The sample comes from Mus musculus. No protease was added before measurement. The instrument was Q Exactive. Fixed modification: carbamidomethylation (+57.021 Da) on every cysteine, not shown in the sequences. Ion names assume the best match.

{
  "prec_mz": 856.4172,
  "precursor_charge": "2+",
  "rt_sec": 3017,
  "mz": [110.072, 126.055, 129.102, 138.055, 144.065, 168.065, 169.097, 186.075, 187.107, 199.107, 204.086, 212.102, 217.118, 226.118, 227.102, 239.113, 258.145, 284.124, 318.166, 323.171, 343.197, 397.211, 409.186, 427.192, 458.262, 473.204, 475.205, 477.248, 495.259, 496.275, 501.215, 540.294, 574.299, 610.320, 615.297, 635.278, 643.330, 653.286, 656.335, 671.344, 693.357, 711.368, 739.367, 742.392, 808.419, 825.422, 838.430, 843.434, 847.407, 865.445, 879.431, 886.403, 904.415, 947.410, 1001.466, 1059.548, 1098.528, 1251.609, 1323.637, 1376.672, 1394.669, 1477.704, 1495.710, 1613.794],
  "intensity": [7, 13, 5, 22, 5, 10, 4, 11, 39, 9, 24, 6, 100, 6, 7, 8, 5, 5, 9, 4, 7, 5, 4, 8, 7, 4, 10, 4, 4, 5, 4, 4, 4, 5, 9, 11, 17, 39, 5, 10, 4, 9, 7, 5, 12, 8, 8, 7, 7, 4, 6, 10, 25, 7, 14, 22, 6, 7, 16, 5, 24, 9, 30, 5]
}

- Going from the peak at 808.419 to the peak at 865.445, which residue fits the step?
  The step is 57.026; glycine (G) has residue mass 57.021 and matches it.

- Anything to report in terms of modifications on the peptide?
  None.

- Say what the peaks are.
  217.12: y_2 +PT
318.17: y_3 +T
711.37: y_7
808.42: y_8 +P
865.45: y_9 +G
1059.55: y_11 +PP
239.11: b_2 +HT
427.19: b_4 +TS
653.29: b_6 +PE
904.42: b_9 +PPG
1001.47: b_10 +P
1098.53: b_11 +P
1323.64: b_13 +PQ
1394.67: b_14 +A
1495.71: b_15 +T
199.11: y_2-H2O
693.36: y_7-H2O
409.19: b_4-H2O
635.28: b_6-H2O
886.40: b_9-H2O
1376.67: b_14-H2O
1477.70: b_15-H2O
739.37: b_15-H2O++
226.12: internal PQ
227.10: internal PE
323.17: internal PPQ
495.26: internal PPQAT
574.30: internal PGPPPQ
110.07: immonium H

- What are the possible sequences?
  1. HTTSPEPPGPPPQATPT (confidence 0.99)

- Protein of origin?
  ADP-ribosylation factor-binding protein GGA1 (Gga1, Q8R0H9), residues 473 to 489.

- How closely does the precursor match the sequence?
  theoretical_mz=856.4179; error=-0.9 ppm.

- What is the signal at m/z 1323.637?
  Ion: b_13. m/z: 1323.637. Corresponds to the first 13 residues (HTTSPEPPGPPPQ), charge 1+.

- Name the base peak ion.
  The peak at m/z 217.118 is assigned to y_2, which represents the last 2 residues (PT), charge 1+.